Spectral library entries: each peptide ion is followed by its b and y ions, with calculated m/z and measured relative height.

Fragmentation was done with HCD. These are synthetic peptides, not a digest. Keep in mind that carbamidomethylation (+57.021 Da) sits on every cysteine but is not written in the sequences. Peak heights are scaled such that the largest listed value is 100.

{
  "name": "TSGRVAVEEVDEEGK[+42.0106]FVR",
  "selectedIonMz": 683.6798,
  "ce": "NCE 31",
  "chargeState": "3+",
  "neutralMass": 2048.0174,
  "peaks": {"175.119": [23, "y(1)"], "274.187": [8, "y(2)"], "324.695": [5, "y(5)++"], "400.717": [13, "b(8)++"], "421.256": [30, "y(3)"], "465.238": [25, "b(9)++"], "501.278": [5, "b(5)"], "572.315": [18, "b(6)"], "648.383": [94, "y(5)"], "671.383": [47, "b(7)"], "777.425": [58, "y(6)"], "800.426": [43, "b(8)"], "906.468": [40, "y(7)"], "929.469": [99, "b(9)"], "1021.495": [100, "y(8)"], "1028.537": [15, "b(10)"], "1120.563": [20, "y(9)"], "1143.564": [22, "b(11)"], "1249.606": [6, "y(10)"], "1272.607": [6, "b(12)"]}
}

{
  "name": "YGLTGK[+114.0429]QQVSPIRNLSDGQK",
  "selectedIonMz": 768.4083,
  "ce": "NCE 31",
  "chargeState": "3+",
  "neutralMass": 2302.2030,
  "peaks": {"147.113": [15, "y(1)"], "221.092": [40, "b(2)"], "332.193": [43, "y(3)"], "334.176": [15, "b(3)"], "435.224": [11, "b(4)"], "447.220": [5, "y(4)"], "534.252": [11, "y(5)"], "564.312": [19, "y(10)++"], "607.828": [35, "y(11)++"], "657.362": [57, "y(12)++"], "721.392": [26, "y(13)++"], "734.383": [8, "b(6)"], "785.421": [57, "y(14)++"], "906.490": [33, "y(15)++"], "917.480": [8, "y(8)"], "929.003": [7, "b(16)++"], "935.000": [97, "y(16)++"], "985.524": [100, "y(17)++"], "986.516": [23, "b(17)++"], "1042.066": [7, "y(18)++"], "1070.577": [24, "y(19)++"], "1089.569": [6, "b(9)"], "1127.617": [16, "y(10)"], "1214.649": [24, "y(11)"], "1313.717": [6, "y(12)"]}
}

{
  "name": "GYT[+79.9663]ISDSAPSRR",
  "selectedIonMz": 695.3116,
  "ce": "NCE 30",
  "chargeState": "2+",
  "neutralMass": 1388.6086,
  "peaks": {"175.119": [24, "y(1)"], "221.092": [6, "b(2)"], "337.191": [85, "y(6)++"], "394.704": [8, "y(7)++"], "402.106": [10, "b(3)"], "438.220": [58, "y(8)++"], "494.762": [100, "y(9)++"], "515.305": [21, "y(4)"], "585.269": [7, "y(10)++"], "586.342": [5, "y(5)"], "673.374": [61, "y(6)"], "875.433": [28, "y(8)"], "988.517": [5, "y(9)"]}
}

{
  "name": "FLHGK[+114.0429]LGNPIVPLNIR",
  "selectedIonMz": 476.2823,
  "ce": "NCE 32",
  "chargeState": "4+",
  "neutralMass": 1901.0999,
  "peaks": {"175.119": [7, "y(1)"], "261.160": [5, "b(2)"], "288.203": [2, "y(2)"], "306.695": [22, "y(5)++"], "356.229": [3, "y(6)++"], "398.219": [7, "b(3)"], "402.246": [11, "y(3)"], "405.735": [1, "b(6)++"], "434.245": [2, "b(7)++"], "463.266": [2, "b(12)+++"], "491.267": [36, "b(8)++"], "515.330": [10, "y(4)"], "539.793": [16, "b(9)++"], "596.335": [5, "b(10)++"], "612.383": [100, "y(5)"], "697.378": [2, "b(5)"], "711.451": [24, "y(6)"], "810.462": [2, "b(6)"], "867.484": [3, "b(7)"], "981.526": [7, "b(8)"]}
}

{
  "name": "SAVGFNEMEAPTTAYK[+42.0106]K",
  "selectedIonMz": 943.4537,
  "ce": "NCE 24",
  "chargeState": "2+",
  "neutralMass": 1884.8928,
  "peaks": {"147.113": [3, "y(1)"], "159.076": [3, "b(2)"], "258.145": [4, "b(3)"], "315.166": [9, "b(4)"], "317.218": [15, "y(2)"], "462.235": [13, "b(5)"], "480.282": [21, "y(3)"], "551.319": [13, "y(4)"], "576.278": [4, "b(6)"], "652.366": [6, "y(5)"], "705.320": [18, "b(7)"], "814.885": [11, "y(14)++"], "850.467": [100, "y(7)"], "864.419": [36, "y(15)++"], "921.504": [69, "y(8)"], "965.403": [6, "b(9)"], "1036.440": [18, "b(10)"], "1050.547": [51, "y(9)"], "1181.587": [56, "y(10)"], "1310.630": [29, "y(11)"], "1424.673": [47, "y(12)"], "1571.741": [4, "y(13)"], "1628.762": [12, "y(14)"]}
}

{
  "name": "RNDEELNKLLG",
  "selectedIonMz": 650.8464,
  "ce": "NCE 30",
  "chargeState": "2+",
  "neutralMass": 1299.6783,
  "peaks": {"189.123": [5, "y(2)"], "302.207": [3, "y(3)"], "386.178": [6, "b(3)"], "430.302": [5, "y(4)"], "500.246": [11, "b(8)++"], "515.221": [4, "b(4)"], "556.788": [100, "b(9)++"], "613.330": [48, "b(10)++"], "644.263": [18, "b(5)"], "757.348": [30, "b(6)"], "871.390": [35, "b(7)"], "999.485": [28, "b(8)"], "1112.569": [2, "b(9)"]}
}

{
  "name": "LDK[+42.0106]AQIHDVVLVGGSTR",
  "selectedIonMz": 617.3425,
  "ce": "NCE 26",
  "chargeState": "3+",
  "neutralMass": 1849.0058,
  "peaks": {"175.119": [5, "y(1)"], "229.118": [8, "b(2)"], "288.659": [7, "y(6)++"], "399.224": [10, "b(3)"], "420.220": [8, "y(4)"], "424.735": [6, "b(7)++"], "477.242": [100, "y(5)"], "482.248": [27, "b(8)++"], "531.783": [63, "b(9)++"], "576.310": [64, "y(6)"], "581.317": [61, "b(10)++"], "637.859": [43, "b(11)++"], "687.393": [6, "b(12)++"], "689.394": [52, "y(7)"], "726.402": [37, "y(14)++"], "788.462": [22, "y(8)"], "811.455": [93, "y(15)++"], "868.968": [57, "y(16)++"], "1062.558": [26, "b(9)"], "1161.626": [38, "b(10)"], "1274.710": [20, "b(11)"]}
}

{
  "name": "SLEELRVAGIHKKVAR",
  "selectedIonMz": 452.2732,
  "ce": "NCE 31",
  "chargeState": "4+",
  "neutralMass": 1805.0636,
  "peaks": {"175.119": [2, "y(1)"], "201.123": [5, "b(2)"], "301.211": [2, "y(5)++"], "345.224": [3, "y(3)"], "369.740": [6, "y(6)++"], "449.961": [8, "y(12)+++"], "454.793": [1, "y(8)++"], "473.319": [9, "y(4)"], "490.312": [1, "y(9)++"], "492.976": [10, "y(13)+++"], "535.990": [100, "y(14)+++"], "539.846": [1, "y(10)++"], "573.684": [11, "y(15)+++"], "601.414": [8, "y(5)"]}
}

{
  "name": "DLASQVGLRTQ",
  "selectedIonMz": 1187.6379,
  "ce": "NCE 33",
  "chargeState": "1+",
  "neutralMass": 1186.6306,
  "peaks": {"147.076": [14, "y(1)"], "229.118": [13, "b(2)"], "300.155": [12, "b(3)"], "387.187": [10, "b(4)"], "404.225": [12, "y(3)"], "515.246": [11, "b(5)"], "574.331": [8, "y(5)"], "614.314": [10, "b(6)"], "888.490": [6, "y(8)"], "940.521": [17, "b(9)"], "1072.611": [100, "y(10)"]}
}

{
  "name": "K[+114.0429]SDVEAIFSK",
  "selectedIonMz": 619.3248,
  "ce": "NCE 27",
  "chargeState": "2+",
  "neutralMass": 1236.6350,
  "peaks": {"147.113": [19, "y(1)"], "234.145": [58, "y(2)"], "330.177": [27, "b(2)"], "372.680": [1, "b(6)++"], "381.213": [94, "y(3)"], "429.222": [2, "b(7)++"], "445.204": [18, "b(3)"], "494.297": [22, "y(4)"], "498.256": [2, "y(9)++"], "544.273": [20, "b(4)"], "546.272": [1, "b(9)++"], "565.334": [36, "y(5)"], "673.315": [14, "b(5)"], "694.377": [45, "y(6)"], "744.352": [27, "b(6)"], "793.445": [31, "y(7)"], "857.436": [53, "b(7)"], "908.472": [100, "y(8)"], "995.504": [82, "y(9)"], "1004.505": [27, "b(8)"], "1091.537": [10, "b(9)"]}
}

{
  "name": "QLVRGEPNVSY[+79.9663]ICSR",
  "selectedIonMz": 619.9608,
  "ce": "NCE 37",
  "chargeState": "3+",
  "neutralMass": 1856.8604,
  "peaks": {"175.119": [12, "y(1)"], "242.150": [4, "b(2)"], "249.163": [1, "b(4)++"], "262.151": [10, "y(2)"], "341.218": [1, "b(3)"], "390.722": [2, "b(7)++"], "422.182": [29, "y(3)"], "433.167": [4, "y(6)++"], "447.743": [2, "b(8)++"], "497.319": [1, "b(4)"], "535.266": [36, "y(4)"], "683.383": [28, "b(6)"], "778.295": [42, "y(5)"], "780.436": [2, "b(7)"], "808.866": [9, "y(13)++"], "865.327": [100, "y(6)"], "894.479": [40, "b(8)"], "964.396": [16, "y(7)"], "993.548": [3, "b(9)"], "1078.439": [6, "y(8)"], "1175.491": [4, "y(9)"]}
}

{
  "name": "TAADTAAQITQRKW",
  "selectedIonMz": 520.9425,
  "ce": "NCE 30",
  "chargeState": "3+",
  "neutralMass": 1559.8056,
  "peaks": {"173.092": [36, "b(2)"], "205.097": [2, "y(1)"], "244.129": [4, "b(3)"], "333.192": [1, "y(2)"], "359.156": [8, "b(4)"], "480.275": [4, "y(7)++"], "489.293": [4, "y(3)"], "515.793": [9, "y(8)++"], "551.312": [7, "y(9)++"], "601.836": [27, "y(10)++"], "617.352": [4, "y(4)"], "659.349": [33, "y(11)++"], "694.868": [100, "y(12)++"], "718.399": [16, "y(5)"], "730.386": [23, "y(13)++"], "831.484": [11, "y(6)"], "959.542": [10, "y(7)"], "1030.579": [7, "y(8)"]}
}

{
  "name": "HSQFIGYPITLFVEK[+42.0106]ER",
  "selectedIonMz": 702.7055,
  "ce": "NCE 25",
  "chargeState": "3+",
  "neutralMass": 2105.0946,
  "peaks": {"175.119": [4, "y(1)"], "304.162": [5, "y(2)"], "417.201": [9, "b(7)++"], "425.227": [4, "y(6)++"], "465.727": [14, "b(8)++"], "474.267": [10, "y(3)"], "481.769": [2, "y(7)++"], "522.269": [2, "b(9)++"], "532.293": [1, "y(8)++"], "572.793": [15, "b(10)++"], "603.310": [26, "y(4)"], "613.309": [6, "b(5)"], "629.335": [2, "b(11)++"], "637.361": [13, "y(10)++"], "670.331": [13, "b(6)"], "702.378": [100, "y(5)"], "702.869": [23, "b(12)++"], "833.394": [57, "b(7)"], "849.446": [55, "y(6)"], "962.531": [15, "y(7)"], "1043.531": [12, "b(9)"], "1063.578": [32, "y(8)"], "1144.579": [9, "b(10)"], "1176.662": [2, "y(9)"], "1257.663": [9, "b(11)"], "1273.715": [6, "y(10)"]}
}

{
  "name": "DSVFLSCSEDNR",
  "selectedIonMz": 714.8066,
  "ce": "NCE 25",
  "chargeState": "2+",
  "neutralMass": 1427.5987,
  "peaks": {"175.119": [1, "y(1)"], "203.066": [7, "b(2)"], "289.162": [9, "y(2)"], "302.135": [37, "b(3)"], "404.189": [5, "y(3)"], "434.167": [2, "y(7)++"], "449.203": [27, "b(4)"], "490.709": [3, "y(8)++"], "533.231": [5, "y(4)"], "562.287": [10, "b(5)"], "564.243": [16, "y(9)++"], "613.777": [5, "y(10)++"], "620.263": [14, "y(5)"], "649.319": [3, "b(6)"], "780.294": [26, "y(6)"], "867.326": [100, "y(7)"], "980.410": [47, "y(8)"], "1127.479": [36, "y(9)"], "1226.547": [1, "y(10)"]}
}